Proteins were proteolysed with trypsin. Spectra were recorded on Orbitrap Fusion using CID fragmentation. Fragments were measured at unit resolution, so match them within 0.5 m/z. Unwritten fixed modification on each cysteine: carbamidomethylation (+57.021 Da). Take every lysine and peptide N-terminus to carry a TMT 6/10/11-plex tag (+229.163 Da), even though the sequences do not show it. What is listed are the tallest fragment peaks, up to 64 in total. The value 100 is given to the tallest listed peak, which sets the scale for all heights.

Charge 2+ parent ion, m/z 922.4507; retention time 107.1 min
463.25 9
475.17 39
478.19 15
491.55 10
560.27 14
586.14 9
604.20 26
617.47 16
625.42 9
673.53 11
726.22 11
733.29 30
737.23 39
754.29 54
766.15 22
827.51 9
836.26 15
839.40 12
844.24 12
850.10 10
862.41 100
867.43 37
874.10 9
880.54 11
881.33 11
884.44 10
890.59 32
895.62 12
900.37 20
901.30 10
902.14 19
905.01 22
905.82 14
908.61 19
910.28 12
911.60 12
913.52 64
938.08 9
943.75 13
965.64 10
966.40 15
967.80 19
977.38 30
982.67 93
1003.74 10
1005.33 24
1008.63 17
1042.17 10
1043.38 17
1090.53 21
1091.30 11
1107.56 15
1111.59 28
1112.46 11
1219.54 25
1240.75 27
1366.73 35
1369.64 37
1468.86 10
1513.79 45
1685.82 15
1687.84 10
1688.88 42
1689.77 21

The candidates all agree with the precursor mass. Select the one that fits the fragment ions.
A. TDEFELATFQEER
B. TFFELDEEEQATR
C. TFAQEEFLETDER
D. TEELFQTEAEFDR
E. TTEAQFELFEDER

(B)
Matched fragment ions of the b and y series: 2 for A, 17 for B, 3 for C, 4 for D and 1 for E.

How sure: 99%
Annotated peaks: 475.17: y(4), 478.19: b(2), 604.20: y(5), 625.42: b(3), 733.29: y(6), 754.29: b(4), 839.40: a(5), 862.41: y(7), 867.43: b(5), 913.52: p-18^2+, 977.38: y(8), 982.67: b(6), 1090.53: y(9), 1111.59: b(7), 1112.46: b(7) iso1, 1219.54: y(10), 1240.75: b(8), 1366.73: y(11), 1369.64: b(9), 1513.79: y(12)